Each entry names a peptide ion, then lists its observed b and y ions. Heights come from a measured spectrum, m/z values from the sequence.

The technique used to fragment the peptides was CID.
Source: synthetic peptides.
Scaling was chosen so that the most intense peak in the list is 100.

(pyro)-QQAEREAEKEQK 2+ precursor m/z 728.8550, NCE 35
pic 240.098 / 11.0 b2
pic 275.171 / 9.0 y2
pic 311.135 / 4.0 b3
pic 404.214 / 10.0 y3
pic 440.178 / 3.0 b4
pic 463.204 / 1.0 b8^2
pic 509.270 / 12.0 y8^2
pic 527.252 / 2.0 b9^2
pic 532.309 / 21.0 y4
pic 573.791 / 4.0 y9^2
pic 591.773 / 24.0 b10^2
pic 596.279 / 13.0 b5
pic 609.310 / 2.0 y10^2
pic 655.802 / 56.0 b11^2
pic 661.352 / 7.0 y5
pic 796.358 / 28.0 b7
pic 861.431 / 3.0 y7
pic 925.401 / 100.0 b8
pic 1017.532 / 2.0 y8
pic 1053.496 / 71.0 b9
pic 1182.539 / 53.0 b10
pic 1310.597 / 6.0 b11

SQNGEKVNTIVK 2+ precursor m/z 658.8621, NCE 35
pic 216.098 / 16.0 b2
pic 246.181 / 24.0 y2
pic 322.654 / 1.0 b6^2
pic 330.141 / 5.0 b3
pic 359.265 / 9.0 y3
pic 372.188 / 1.0 b7^2
pic 387.162 / 5.0 b4
pic 401.263 / 2.0 y7^2
pic 429.209 / 5.0 b8^2
pic 460.313 / 11.0 y4
pic 465.785 / 4.0 y8^2
pic 479.733 / 8.0 b9^2
pic 494.295 / 4.0 y9^2
pic 516.205 / 17.0 b5
pic 536.275 / 10.0 b10^2
pic 551.317 / 100.0 y10^2
pic 574.356 / 35.0 y5
pic 585.809 / 5.0 b11^2
pic 615.346 / 12.0 y11^2
pic 644.300 / 12.0 b6
pic 673.424 / 38.0 y6
pic 743.368 / 24.0 b7
pic 801.519 / 46.0 y7
pic 857.411 / 16.0 b8
pic 930.562 / 14.0 y8
pic 958.459 / 20.0 b9
pic 987.583 / 34.0 y9
pic 1071.543 / 47.0 b10
pic 1101.626 / 52.0 y10
pic 1170.611 / 40.0 b11

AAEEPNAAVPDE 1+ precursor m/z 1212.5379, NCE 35
pic 459.209 / 1.0 y4
pic 612.262 / 2.0 b6
pic 683.299 / 3.0 b7
pic 754.337 / 9.0 b8
pic 812.378 / 7.0 y8
pic 853.405 / 100.0 b9
pic 941.421 / 2.0 y9
pic 1065.485 / 3.0 b11

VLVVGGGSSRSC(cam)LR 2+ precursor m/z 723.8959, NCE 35
pic 213.160 / 29.4 b2
pic 288.203 / 8.8 y2
pic 312.228 / 52.9 b3
pic 411.297 / 8.8 b4
pic 433.219 / 5.9 y7^2
pic 448.234 / 11.8 y3
pic 456.767 / 5.9 b10^2
pic 468.318 / 5.9 b5
pic 490.241 / 23.5 y9^2
pic 500.283 / 5.9 b11^2
pic 518.751 / 44.1 y10^2
pic 525.340 / 8.8 b6
pic 535.266 / 50.0 y4
pic 568.285 / 50.0 y11^2
pic 582.361 / 5.9 b7
pic 617.820 / 61.8 y12^2
pic 636.840 / 23.5 b13^2
pic 669.393 / 50.0 b8
pic 674.362 / 41.2 y13^2
pic 691.367 / 100.0 y5
pic 778.399 / 8.8 y6
pic 865.431 / 5.9 y7
pic 912.526 / 41.2 b10
pic 922.452 / 5.9 y8
pic 979.474 / 11.8 y9
pic 999.558 / 8.8 b11
pic 1036.495 / 26.5 y10
pic 1135.564 / 17.7 y11
pic 1159.589 / 11.8 b12
pic 1234.632 / 11.8 y12
pic 1272.673 / 55.9 b13

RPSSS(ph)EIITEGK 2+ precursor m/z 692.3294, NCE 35
pic 204.134 / 4.0 y2
pic 254.161 / 75.0 b2
pic 330.700 / 1.0 y6^2
pic 333.177 / 3.0 y3
pic 341.193 / 5.0 b3
pic 362.637 / 100.0 b6^2
pic 395.221 / 1.0 y7^2
pic 419.179 / 1.0 b7^2
pic 428.225 / 4.0 b4
pic 434.225 / 28.0 y4
pic 475.721 / 1.0 b8^2
pic 478.720 / 2.0 y8^2
pic 522.236 / 2.0 y9^2
pic 526.245 / 3.0 b9^2
pic 547.309 / 13.0 y5
pic 565.753 / 1.0 y10^2
pic 590.766 / 3.0 b10^2
pic 595.224 / 4.0 b5
pic 619.277 / 6.0 b11^2
pic 660.393 / 30.0 y6
pic 724.266 / 2.0 b6
pic 789.435 / 4.0 y7
pic 837.350 / 8.0 b7
pic 950.434 / 13.0 b8
pic 1043.466 / 28.0 y9
pic 1051.482 / 1.0 b9
pic 1130.498 / 63.0 y10
pic 1180.525 / 7.0 b10
pic 1227.550 / 3.0 y11
pic 1237.546 / 3.0 b11

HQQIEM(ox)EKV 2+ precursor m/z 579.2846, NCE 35
pic 246.181 / 12.0 y2
pic 261.633 / 1.0 y4^2
pic 266.125 / 29.0 b2
pic 375.224 / 5.0 y3
pic 382.697 / 2.0 y6^2
pic 392.176 / 3.0 b6^2
pic 394.183 / 8.0 b3
pic 456.698 / 4.0 b7^2
pic 507.267 / 38.0 b4
pic 510.755 / 25.0 y8^2
pic 520.745 / 23.0 b8^2
pic 522.259 / 23.0 y4
pic 636.310 / 44.0 b5
pic 651.302 / 20.0 y5
pic 764.386 / 19.0 y6
pic 783.345 / 33.0 b6
pic 892.444 / 56.0 y7
pic 912.388 / 100.0 b7
pic 1020.503 / 29.0 y8
pic 1040.483 / 6.0 b8